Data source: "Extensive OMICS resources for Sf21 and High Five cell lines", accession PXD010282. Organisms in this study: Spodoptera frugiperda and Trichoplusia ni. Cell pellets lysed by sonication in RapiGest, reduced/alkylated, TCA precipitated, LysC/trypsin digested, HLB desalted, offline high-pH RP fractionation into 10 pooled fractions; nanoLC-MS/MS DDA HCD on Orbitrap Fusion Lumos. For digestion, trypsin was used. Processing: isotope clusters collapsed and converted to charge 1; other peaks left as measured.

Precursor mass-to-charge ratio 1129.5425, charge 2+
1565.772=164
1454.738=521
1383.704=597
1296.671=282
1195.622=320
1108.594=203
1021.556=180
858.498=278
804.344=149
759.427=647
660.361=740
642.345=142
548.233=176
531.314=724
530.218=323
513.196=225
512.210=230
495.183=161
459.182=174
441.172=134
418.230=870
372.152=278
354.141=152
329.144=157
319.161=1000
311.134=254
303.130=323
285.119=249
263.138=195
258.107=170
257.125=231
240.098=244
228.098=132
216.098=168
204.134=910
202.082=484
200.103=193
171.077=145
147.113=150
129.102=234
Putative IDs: {"SNTSSAQQASTSSYVVEIVDGK": 0.99}
Theoretical neutral mass: 2257.0710 Da | Precursor mass error: -0.2 ppm | Intensity explained: 84% | Bond coverage: 17 of 21
Fragment ions:
y3: 319.16
y2: 204.13
y4: 418.23
y6: 660.36
y5: 531.31
y7: 759.43
y13: 1383.70
y14: 1454.74
b2: 202.08
b3: 303.13
b6-H2O: 530.22
y11: 1195.62
y12: 1296.67
y8: 858.50
b4-H2O: 372.15
b3-H2O: 285.12
y1-H2O: 129.10
internal QQ: 257.13
y10: 1108.59
internal YV: 263.14
internal AQ: 200.10
y9: 1021.56
b6: 548.23
b5-H2O: 459.18
internal NT: 216.10
y15-NH3: 1565.77
y1: 147.11
b8: 804.34
y6-H2O: 642.35